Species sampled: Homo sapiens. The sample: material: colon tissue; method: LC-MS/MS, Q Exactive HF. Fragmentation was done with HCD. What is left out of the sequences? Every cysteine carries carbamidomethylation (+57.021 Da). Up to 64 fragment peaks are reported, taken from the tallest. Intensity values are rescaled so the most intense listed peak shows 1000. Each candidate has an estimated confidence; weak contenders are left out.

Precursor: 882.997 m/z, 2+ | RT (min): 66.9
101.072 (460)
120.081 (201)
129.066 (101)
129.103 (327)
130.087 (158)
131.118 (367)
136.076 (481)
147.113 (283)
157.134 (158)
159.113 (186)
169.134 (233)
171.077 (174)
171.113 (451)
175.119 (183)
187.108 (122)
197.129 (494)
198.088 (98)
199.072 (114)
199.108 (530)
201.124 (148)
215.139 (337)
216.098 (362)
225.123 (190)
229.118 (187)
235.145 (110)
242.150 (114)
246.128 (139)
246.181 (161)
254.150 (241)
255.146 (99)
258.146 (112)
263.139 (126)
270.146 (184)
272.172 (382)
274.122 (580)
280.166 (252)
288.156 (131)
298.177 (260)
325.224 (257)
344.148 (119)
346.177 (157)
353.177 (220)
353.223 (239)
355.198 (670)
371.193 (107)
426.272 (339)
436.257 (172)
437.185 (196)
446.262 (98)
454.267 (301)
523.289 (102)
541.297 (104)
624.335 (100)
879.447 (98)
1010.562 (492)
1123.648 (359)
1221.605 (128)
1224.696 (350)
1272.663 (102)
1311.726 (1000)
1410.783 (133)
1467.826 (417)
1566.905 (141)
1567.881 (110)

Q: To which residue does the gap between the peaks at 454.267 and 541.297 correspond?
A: The separation is 87.030, consistent with serine (S) at residue mass 87.032.

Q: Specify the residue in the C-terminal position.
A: The residue is arginine (R).

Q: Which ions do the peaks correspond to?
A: imm(Q) (101.07), int. VS-CO (159.11), int. PV-CO (169.13), a2 (171.11), y1 (175.12), int. VS (187.11), int. PV (197.13), b2 (199.11), int. TL (215.14), int. PVG (254.15), y2-NH3 (255.15), int. VST-H2O (270.15), y2 (272.17), b3-H2O (280.17), int. VST (288.16), b3 (298.18), b4 (355.20), a5 (426.27), b5-H2O (436.26), b5 (454.27), b6-H2O (523.29), b6 (541.30), b7-H2O (624.34), y9 (1010.56), y10 (1123.65), y11 (1224.70), y12 (1311.73), y14 (1467.83)

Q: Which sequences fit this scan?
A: TPVGVSTLEPGQTLLPR (prob. 99%)